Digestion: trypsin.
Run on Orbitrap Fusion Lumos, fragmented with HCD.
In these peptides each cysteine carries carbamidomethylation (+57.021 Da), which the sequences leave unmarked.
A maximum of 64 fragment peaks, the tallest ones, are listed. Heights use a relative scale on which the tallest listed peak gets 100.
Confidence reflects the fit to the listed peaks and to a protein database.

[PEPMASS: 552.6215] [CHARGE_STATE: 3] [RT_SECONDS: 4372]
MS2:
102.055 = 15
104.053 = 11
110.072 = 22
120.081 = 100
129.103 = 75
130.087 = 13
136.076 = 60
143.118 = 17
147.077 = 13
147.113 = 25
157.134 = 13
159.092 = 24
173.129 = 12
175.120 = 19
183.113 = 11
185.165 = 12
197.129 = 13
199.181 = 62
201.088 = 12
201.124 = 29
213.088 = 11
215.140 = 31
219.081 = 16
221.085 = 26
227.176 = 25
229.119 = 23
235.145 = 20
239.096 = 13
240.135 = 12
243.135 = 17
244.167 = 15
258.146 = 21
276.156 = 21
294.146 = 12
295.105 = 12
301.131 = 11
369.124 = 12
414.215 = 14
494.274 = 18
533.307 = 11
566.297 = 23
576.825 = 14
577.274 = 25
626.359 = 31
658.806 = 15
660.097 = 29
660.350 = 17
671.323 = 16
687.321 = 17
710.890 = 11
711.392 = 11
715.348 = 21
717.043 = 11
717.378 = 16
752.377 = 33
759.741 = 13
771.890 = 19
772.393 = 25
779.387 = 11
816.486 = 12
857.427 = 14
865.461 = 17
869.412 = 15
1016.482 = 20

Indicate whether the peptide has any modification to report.
No modification to report.

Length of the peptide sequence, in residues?
It has 13 residues.

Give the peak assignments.
147.11 -> y1 +K; 276.16 -> y2 +E; 869.41 -> y7; 1016.48 -> y8 +F; 577.27 -> y9++ +H; 658.81 -> y10++ +Y; 715.35 -> y11++ +I; 771.89 -> y12++ +L; 227.18 -> b2 +IL; 129.10 -> y1-H2O; 130.09 -> y1-NH3; 258.15 -> y2-H2O; 199.18 -> a2; 414.22 -> int(IYH); 102.06 -> E immonium; 104.05 -> M immonium; 110.07 -> H immonium; 120.08 -> F immonium; 136.08 -> Y immonium; 772.39 -> y12++ isotope

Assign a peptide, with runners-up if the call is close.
{"ILIYHFMLFSDEK": "high, 99%"}

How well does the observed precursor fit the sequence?
That is an error of -0.1 ppm, since the calculated m/z is 552.6216.

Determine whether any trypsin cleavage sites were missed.
No missed cleavages.